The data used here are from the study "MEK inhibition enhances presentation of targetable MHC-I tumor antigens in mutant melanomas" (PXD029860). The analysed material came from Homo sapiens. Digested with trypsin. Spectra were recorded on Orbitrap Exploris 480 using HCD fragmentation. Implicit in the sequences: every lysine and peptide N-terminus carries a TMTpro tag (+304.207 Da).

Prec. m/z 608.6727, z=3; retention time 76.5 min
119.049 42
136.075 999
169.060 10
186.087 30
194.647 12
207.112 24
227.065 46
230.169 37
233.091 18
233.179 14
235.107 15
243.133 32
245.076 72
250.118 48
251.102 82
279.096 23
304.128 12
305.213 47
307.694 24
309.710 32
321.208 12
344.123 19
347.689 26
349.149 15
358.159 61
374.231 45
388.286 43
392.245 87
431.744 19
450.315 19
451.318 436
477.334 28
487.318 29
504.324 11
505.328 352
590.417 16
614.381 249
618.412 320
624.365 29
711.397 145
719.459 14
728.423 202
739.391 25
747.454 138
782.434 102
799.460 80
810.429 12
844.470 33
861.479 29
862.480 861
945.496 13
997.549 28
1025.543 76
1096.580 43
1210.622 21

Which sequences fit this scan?
SILEDYANYK
Estimated confidence: almost certain, 99%

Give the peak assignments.
* 136.075 = Imm-Y
* 862.480 = b5
* 451.318 = y1
* 505.328 = b2
* 618.412 = b3
* 614.381 = y2
* 728.423 = y3
* 711.397 = y3-NH3
* 747.454 = b4
* 782.434 = y4-NH3
* 392.245 = b1
* 251.102 = internal DY-CO
* 799.460 = y4
* 1025.543 = b6
* 245.076 = internal ED
* 358.159 = internal LED
* 305.213 = whole tag
* 227.065 = internal ED-H2O
* 1096.580 = b7
* 844.470 = b5-H2O
* 243.133 = internal LE
* 186.087 = internal AN
* 487.318 = b2-H2O
* 477.334 = a2
* 997.549 = a6
* 307.694 = y2^2
* 207.112 = internal YA-CO
* 279.096 = internal DY
* 1210.622 = b8
* 590.417 = a3
* 235.107 = internal YA
* 349.149 = internal YAN
* 719.459 = a4
* 945.496 = y5-NH3

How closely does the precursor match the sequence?
Expected m/z 608.6727; deviation 0.0 ppm.

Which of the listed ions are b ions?
b1, b2, b3, b4, b5, b6, b7 and b8.

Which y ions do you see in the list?
y1, y2, y3 and y4.